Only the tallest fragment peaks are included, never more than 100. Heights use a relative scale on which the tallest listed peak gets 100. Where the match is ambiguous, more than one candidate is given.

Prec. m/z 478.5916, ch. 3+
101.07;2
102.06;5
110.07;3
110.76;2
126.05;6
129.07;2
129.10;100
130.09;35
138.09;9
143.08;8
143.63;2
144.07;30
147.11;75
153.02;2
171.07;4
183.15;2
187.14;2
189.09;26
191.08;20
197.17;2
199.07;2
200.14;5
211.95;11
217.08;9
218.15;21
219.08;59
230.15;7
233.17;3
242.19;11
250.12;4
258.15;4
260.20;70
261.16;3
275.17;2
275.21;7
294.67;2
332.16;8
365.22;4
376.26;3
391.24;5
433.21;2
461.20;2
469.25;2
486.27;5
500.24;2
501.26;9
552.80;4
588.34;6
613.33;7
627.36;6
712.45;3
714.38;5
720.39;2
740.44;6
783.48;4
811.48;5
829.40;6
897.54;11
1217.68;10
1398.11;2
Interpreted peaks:
147.11: y1
275.21: y2
376.26: y3
720.39: y6
552.80: y9^2
1217.68: y10
217.08: b2
486.27: b4
714.38: b6
829.40: b7
129.10: y1-18
130.09: y1-17
230.15: y4-18^2
588.34: y5-17
294.67: y5-17^2
199.07: b2-18
189.09: a2
500.24: int(RVED)
101.07: Q immonium
102.06: E immonium
Sequences that fit:
1. DTLRVEDQTTKK (0.99)
Calculated monoisotopic mass: 1432.7522 Da
Matched intensity: 46%
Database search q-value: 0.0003
Source protein: UPF0354 protein YtpQ (ytpQ, O34496)
Observed mass: 1432.753 Da

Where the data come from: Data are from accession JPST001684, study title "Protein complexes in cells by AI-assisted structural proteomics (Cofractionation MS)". organism=Bacillus subtilis subsp. subtilis str. 168. Recorded for this sample: strain: 168. Protease used: trypsin. The spectra were recorded on Q Exactive.